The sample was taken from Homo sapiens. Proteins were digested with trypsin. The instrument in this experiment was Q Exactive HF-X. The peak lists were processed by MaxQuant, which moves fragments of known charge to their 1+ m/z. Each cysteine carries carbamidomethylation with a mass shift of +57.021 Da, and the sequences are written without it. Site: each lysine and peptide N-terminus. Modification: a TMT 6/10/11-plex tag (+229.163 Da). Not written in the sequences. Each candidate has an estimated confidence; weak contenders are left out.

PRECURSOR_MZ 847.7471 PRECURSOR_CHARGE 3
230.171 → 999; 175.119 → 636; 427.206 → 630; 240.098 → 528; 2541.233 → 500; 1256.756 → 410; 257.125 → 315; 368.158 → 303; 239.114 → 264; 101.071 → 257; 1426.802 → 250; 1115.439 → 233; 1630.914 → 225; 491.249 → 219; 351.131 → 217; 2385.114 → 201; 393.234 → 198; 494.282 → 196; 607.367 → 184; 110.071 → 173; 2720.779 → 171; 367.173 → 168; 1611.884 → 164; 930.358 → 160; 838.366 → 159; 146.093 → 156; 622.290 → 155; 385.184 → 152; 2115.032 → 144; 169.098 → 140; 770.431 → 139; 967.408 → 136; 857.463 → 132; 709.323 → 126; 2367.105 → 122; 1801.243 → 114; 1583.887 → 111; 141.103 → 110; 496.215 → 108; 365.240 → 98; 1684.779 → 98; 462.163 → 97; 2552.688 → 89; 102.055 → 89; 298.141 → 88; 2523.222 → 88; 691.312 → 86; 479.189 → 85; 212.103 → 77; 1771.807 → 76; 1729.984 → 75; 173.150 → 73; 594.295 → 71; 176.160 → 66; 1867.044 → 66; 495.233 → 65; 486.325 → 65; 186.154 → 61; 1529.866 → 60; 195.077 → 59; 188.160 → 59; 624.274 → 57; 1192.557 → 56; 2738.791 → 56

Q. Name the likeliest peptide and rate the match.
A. YTIYSPKDGQPCMDHDR
Match probability: 99%
Lower-ranked matches: -

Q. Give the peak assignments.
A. y1+ = 175.119, y3+ = 427.206, y7+ = 930.358, y9+ = 1115.439, y12+ = 1684.779, y13+ = 1771.807, b1+ = 393.234, b2+ = 494.282, b3+ = 607.367, b4+ = 770.431, b5+ = 857.463, b8+ = 1426.802, b10+ = 1611.884, b14+ = 2115.032, b16+ = 2367.105, a1+ = 365.240, a10+ = 1583.887, prec+ = 2541.233, immonium Q = 101.071, immonium H = 110.071, tag ion = 230.171

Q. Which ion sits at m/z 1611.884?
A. Assignment for m/z 1611.884: b10+, i.e. the first 10 residues (YTIYSPKDGQ), charge 1+.